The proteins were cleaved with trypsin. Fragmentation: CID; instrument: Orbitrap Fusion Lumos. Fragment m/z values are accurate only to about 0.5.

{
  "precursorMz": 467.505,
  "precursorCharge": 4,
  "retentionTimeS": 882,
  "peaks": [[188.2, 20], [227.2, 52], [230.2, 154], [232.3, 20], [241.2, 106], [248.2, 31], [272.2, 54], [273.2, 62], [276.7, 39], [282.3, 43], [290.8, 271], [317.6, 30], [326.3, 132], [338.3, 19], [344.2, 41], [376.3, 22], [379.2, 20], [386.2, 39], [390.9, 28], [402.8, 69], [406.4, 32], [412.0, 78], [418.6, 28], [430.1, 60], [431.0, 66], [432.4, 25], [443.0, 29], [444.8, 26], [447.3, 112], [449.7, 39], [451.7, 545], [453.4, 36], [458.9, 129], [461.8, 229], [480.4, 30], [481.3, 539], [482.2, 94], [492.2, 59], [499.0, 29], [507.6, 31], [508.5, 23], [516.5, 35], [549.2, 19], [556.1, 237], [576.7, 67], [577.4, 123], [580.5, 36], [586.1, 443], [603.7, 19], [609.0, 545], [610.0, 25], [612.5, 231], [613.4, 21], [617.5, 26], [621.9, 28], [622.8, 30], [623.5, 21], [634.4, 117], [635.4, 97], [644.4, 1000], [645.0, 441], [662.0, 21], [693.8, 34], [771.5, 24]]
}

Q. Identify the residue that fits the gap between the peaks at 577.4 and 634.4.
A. The gap comes to 57.0. The residue that fits is glycine (G), residue mass 57.0.

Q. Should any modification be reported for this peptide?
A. Yes. Modification list: a TMT 6/10/11-plex tag on the N-terminus, oxidation on M7 and a TMT 6/10/11-plex tag on K14.

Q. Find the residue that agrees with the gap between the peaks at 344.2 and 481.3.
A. Peak-to-peak difference 137.1; matches histidine (H), residue mass 137.1.

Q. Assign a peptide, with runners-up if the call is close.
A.
* (tmt)-NHVAGQM(ox)LHGGGSK(tmt) (confident)

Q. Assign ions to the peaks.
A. 644.4 [y11^2], 609.0 [y10^2], 481.3 [b2], 290.8 [b3^2], 326.3 [b4^2], 577.4 [y4], 634.4 [y5], 241.2 [b2^2], 482.2 [b2 M+1], 344.2 [b1], 516.5 [y8^2], 443.0 [y7^2], 771.5 [y6], 376.3 [y1]

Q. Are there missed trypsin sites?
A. Zero.

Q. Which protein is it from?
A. Carnitine O-acetyltransferase (Crat, P47934), residues 302 to 315.

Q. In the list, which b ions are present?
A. b1, b2, b3 and b4.

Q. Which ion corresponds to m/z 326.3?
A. m/z 326.3 is identified as b4^2, representing the first 4 residues (NHVA), charge 2+.